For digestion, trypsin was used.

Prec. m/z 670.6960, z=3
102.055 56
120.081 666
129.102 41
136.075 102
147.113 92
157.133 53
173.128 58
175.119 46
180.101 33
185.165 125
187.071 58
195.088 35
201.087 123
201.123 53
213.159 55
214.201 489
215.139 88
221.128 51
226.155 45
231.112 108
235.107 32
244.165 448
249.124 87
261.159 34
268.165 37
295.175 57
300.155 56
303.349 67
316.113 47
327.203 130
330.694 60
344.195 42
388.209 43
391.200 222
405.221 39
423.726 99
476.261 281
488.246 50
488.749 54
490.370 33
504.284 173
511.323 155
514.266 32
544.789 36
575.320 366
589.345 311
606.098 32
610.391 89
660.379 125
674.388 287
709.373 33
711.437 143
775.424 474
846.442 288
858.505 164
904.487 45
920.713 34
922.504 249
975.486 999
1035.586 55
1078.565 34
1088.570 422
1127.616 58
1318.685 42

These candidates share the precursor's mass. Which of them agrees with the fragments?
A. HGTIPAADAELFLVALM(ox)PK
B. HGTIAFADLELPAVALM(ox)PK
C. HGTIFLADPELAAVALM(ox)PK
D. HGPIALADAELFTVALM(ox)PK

Candidate D. b and y ions that find a matching peak: 7 for A, 7 for B, 7 for C and 22 for D.

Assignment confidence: 0.99
Peak annotations:
102.055  imm(E)
120.081  imm(F)
129.102  y1-H2O
147.113  y1
173.128  internal TV-CO
187.071  internal AD
195.088  b2
201.087  internal AE
201.123  internal TV
221.128  internal FT-CO
226.155  y2-H2O
231.112  internal FT-H2O
244.165  y2
249.124  internal FT
261.159  internal LF
268.165  internal GPI
295.175  b6++
300.155  internal LAD
316.113  internal DAE
327.203  y3-CH4SO
330.694  b7++
388.209  b8++
391.200  y3
405.221  b4
423.726  b9++
476.261  b5
488.246  b10++
488.749  b10++ isotope
504.284  y4
511.323  y5-CH4SO
544.789  b11++
575.320  y5
589.345  b6
610.391  y6-CH4SO
660.379  b7
674.388  y6
709.373  b14-H2O++
711.437  y7-CH4SO
846.442  b9
858.505  y8-CH4SO
904.487  y8-H2O
922.504  y8
975.486  b10
1035.586  y9
1088.570  b11
1318.685  b13-H2O